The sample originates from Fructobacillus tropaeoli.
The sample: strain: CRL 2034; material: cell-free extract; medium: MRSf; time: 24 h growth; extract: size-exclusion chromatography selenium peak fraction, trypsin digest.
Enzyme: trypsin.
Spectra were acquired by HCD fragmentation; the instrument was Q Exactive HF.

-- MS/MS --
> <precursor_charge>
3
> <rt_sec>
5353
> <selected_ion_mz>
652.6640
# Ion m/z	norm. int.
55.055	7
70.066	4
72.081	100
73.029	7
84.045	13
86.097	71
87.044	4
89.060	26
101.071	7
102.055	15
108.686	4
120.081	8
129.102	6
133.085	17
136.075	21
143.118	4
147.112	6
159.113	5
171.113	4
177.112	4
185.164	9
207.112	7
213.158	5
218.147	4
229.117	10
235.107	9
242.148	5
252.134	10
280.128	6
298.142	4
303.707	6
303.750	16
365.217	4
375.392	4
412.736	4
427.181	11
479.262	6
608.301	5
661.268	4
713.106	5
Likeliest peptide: [-17.0265]-QSVEYAYLQAVLENFAK
Assignment confidence: 90%
Other candidates: n/a
Mods: cyclisation to pyroglutamate on the N-terminus
Chemical formula: C91H134N20O28
Theoretical neutral mass: 1954.9676 Da
Bond coverage: 7 of 16
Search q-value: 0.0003
Measured neutral mass: 1954.970 Da
Ion assignments: 147.112 is y1 | 218.147 is y2 | 365.217 is y3 | 479.262 is y4 | 608.301 is y5 | 298.142 is b3 | 427.181 is b4 | 129.102 is y1-H2O | 280.128 is b3-H2O | 84.045 is a1 | 143.118 is internal AV-CO | 171.113 is internal AV | 185.164 is internal VL-CO | 207.112 is internal YA-CO | 213.158 is internal VL | 229.117 is internal VE | 235.107 is internal YA | 242.148 is internal LQ | 72.081 is immonium V | 86.097 is immonium L/I | 101.071 is immonium Q | 102.055 is immonium E | 120.081 is immonium F | 136.075 is immonium Y